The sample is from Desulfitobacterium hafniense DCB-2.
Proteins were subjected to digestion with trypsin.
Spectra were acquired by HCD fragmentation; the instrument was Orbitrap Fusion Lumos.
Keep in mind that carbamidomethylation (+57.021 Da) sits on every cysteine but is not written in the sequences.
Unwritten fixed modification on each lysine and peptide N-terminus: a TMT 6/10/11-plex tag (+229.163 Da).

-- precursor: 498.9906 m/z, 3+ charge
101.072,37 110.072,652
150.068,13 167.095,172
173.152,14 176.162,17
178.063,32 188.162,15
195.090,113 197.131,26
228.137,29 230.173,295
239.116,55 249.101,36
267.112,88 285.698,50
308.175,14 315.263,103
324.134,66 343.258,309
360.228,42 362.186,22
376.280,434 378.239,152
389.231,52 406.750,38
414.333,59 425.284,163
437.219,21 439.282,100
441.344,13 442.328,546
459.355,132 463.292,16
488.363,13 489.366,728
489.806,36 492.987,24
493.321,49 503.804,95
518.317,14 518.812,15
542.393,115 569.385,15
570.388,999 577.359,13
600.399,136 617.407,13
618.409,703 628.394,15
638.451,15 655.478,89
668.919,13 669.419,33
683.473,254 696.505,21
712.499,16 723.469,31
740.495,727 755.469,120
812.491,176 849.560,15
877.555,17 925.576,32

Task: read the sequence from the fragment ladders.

Precursor m/z = 498.9906, charge = 3+, neutral mass = 1493.950 Da.

From the C-terminus, the y series, with water plus one proton (19.018) as its origin:
y1 376.280: +357.262 = K(+229.16)
y2 489.366: +113.086 = L/I
y3 618.409: +129.043 = E
y4 755.469: +137.060 = H
y5 812.491: +57.022 = G
y6 925.576: +113.085 = L/I
What is left from the last y ion to MH+: 569.38 = a gap of unknown composition

For the b series, read from the N-terminus and start from a proton (1.007):
b1 343.258: +342.251 = L/I with the terminal +229.16
b2 442.328: +99.070 = V
b3 570.388: +128.060 = Q
b4 683.473: +113.085 = L/I
b5 740.495: +57.022 = G
b6 877.555: +137.060 = H
From the last b ion to the whole peptide (MH+, less water): 599.39 = a gap of unknown composition

Match: LVQIGHELK, calculated mass 1493.934 Da. The mass differences alone cannot distinguish L from I.

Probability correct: 99%
Annotated peaks: {"376.280": "y1", "489.366": "y2", "618.409": "y3", "755.469": "y4", "378.239": "y4++", "812.491": "y5", "406.750": "y5++", "925.576": "y6", "463.292": "y6++", "343.258": "b1", "442.328": "b2", "570.388": "b3", "683.473": "b4", "740.495": "b5", "877.555": "b6", "439.282": "b6++", "503.804": "b7++", "600.399": "y3-H2O", "518.317": "y7-H2O++", "518.812": "y7-NH3++", "723.469": "b5-NH3", "315.263": "a1", "414.333": "a2", "542.393": "a3", "655.478": "a4", "712.499": "a5", "849.560": "a6", "492.987": "prec-H2O+++", "167.095": "internal GH-CO", "195.090": "internal GH", "228.137": "internal VQ", "239.116": "internal HE-CO", "249.101": "internal HE-H2O", "267.112": "internal HE", "308.175": "internal IGH", "324.134": "internal GHE", "437.219": "internal IGHE", "101.072": "Imm-Q", "110.072": "Imm-H", "230.173": "tag ion"}